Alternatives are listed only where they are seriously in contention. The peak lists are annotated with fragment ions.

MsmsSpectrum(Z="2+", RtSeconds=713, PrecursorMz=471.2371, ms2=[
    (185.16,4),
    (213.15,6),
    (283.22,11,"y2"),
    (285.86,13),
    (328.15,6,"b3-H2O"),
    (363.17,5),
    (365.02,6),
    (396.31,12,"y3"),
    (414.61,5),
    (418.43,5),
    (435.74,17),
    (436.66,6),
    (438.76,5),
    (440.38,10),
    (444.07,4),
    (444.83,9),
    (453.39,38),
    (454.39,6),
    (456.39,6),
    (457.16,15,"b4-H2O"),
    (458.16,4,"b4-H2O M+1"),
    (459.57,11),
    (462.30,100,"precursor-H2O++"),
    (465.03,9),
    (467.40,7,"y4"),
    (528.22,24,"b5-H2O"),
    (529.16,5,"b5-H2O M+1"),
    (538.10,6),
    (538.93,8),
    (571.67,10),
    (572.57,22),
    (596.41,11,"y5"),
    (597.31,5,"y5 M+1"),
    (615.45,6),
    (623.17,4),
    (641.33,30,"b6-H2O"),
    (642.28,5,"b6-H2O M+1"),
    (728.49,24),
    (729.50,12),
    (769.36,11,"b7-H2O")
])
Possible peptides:
  ESEEALQK(+8) [0.99]
Modifications: a heavy SILAC label on K8
Precursor mass error: +0.4 ppm
Cleavages seen: 4 of 7
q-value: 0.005

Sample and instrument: Sampled organism(s): Mus musculus. RNA pull-down to identify proteins binding the lncRNA Pax6os1 in the mouse insulinoma beta cell line MIN6. In vitro transcribed aptamer-tagged Pax6os1 or a control Slc16a1 3' UTR RNA was incubated with heavy or light SILAC-labelled MIN6 lysates respectively, and the eluates were mixed and analysed in two replicate sets. Streptavidin-aptamer tagged RNA bait on streptavidin beads, incubated with SILAC MIN6 lysate (heavy: Pax6os1; light: Slc16a1 3' UTR control), biotin elution; Orbitrap Fusion LC-MS/MS. Recorded for this sample: strain: MIN6; material: cell lysate; treatment: RNA pull-down; bait: Pax6os1 (heavy) mixed with Slc16a1 3' UTR control (light). Protein cleavage by trypsin. Fragmentation was carried out by CID, with Orbitrap Fusion as the instrument. Low-resolution MS/MS; allow 0.5 m/z on fragment masses.